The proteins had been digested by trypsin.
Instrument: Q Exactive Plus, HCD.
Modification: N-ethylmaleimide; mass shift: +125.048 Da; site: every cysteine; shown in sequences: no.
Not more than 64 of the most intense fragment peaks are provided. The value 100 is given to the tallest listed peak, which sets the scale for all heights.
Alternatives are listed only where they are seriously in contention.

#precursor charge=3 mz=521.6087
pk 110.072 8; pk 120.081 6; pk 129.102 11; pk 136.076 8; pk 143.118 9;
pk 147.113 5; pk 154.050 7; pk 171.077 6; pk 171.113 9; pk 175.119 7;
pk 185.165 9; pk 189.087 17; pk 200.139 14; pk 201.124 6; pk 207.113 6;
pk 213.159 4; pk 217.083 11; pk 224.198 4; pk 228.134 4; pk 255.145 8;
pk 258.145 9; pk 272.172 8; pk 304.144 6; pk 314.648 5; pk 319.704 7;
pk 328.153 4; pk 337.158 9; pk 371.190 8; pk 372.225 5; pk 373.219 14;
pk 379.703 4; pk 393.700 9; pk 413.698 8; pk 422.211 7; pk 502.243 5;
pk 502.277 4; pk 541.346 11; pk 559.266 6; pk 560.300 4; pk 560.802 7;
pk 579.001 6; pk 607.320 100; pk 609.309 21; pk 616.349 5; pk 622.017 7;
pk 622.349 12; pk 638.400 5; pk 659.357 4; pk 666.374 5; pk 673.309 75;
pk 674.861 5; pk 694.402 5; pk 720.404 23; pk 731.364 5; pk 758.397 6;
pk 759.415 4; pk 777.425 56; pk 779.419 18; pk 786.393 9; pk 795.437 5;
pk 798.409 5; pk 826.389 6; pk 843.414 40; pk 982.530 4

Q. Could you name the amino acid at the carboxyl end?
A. Arginine, written R.

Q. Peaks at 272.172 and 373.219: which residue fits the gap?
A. They sit 101.047 apart, and that matches threonine (T) (residue mass 101.048).

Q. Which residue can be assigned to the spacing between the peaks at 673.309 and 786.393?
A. Subtraction gives 113.084, which matches the residue mass of leucine or isoleucine (L/I) (113.084).

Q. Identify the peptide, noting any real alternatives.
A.
#1 RM[Oxidation]PTGNIGISFTPR [0.99]

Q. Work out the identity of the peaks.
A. [(120.08, "immonium F"), (143.12, "int IG-CO"), (171.11, "int IG"), (175.12, "y1+"), (200.14, "int NI-CO"), (201.12, "int IS"), (228.13, "int NI"), (255.15, "y2-NH3+"), (258.15, "int GIS"), (272.17, "y2+"), (304.14, "b2+"), (328.15, "b6-H2O++"), (337.16, "b6++"), (373.22, "y3+"), (393.70, "b7++"), (413.70, "b8-NH3++"), (422.21, "b8++"), (502.24, "b4+"), (502.28, "y4-H2O+"), (559.27, "b5+"), (607.32, "y5+"), (609.31, "b6-CH4SO+"), (673.31, "b6+"), (720.40, "y6+"), (758.40, "a7+"), (759.42, "y7-H2O+"), (777.43, "y7+"), (779.42, "b8-CH4SO+"), (786.39, "b7+"), (826.39, "b8-NH3+"), (843.41, "b8+")]

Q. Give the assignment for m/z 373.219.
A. Ion y3+ is the peak at m/z 373.219: the last 3 residues (TPR), charge 1+.

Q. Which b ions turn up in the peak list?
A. b2, b4, b5, b6, b7 and b8.

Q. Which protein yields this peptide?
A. Filamin-A (cher, Q9VEN1), residues 1565 to 1578; the same sequence is also encoded elsewhere (other genes: 2).

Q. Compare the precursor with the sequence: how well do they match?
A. From the calculated m/z, 521.6084, an error of +0.5 ppm follows.